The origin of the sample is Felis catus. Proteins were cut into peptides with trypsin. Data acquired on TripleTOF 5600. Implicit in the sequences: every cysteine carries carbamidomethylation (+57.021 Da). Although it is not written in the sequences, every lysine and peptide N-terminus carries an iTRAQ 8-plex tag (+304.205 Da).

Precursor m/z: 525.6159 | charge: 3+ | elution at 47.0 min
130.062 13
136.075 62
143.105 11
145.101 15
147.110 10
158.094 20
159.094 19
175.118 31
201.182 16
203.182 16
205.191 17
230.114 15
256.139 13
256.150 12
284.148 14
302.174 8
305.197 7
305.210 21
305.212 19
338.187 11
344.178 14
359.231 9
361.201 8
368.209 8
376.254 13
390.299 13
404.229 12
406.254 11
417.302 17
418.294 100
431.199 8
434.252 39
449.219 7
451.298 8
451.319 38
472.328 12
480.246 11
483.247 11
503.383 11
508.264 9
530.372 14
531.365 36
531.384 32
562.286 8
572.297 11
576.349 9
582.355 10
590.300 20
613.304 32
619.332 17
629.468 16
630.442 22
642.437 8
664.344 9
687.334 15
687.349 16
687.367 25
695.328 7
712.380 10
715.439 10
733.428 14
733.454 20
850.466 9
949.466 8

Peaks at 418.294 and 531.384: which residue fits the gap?
The gap is 113.090, which matches leucine or isoleucine (L/I), residue mass 113.084.

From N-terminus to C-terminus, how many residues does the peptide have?
10 residues in total.

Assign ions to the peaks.
175.118 y1
338.187 y2
613.304 y4
712.380 y5
418.294 b1
531.384 b2
158.094 y1-NH3
449.219 y3-NH3
715.439 b4-NH3
390.299 a1
503.383 a2
136.075 imm(Y)
305.212 intact tag

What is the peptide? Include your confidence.
LLSNMVFQYR (98%)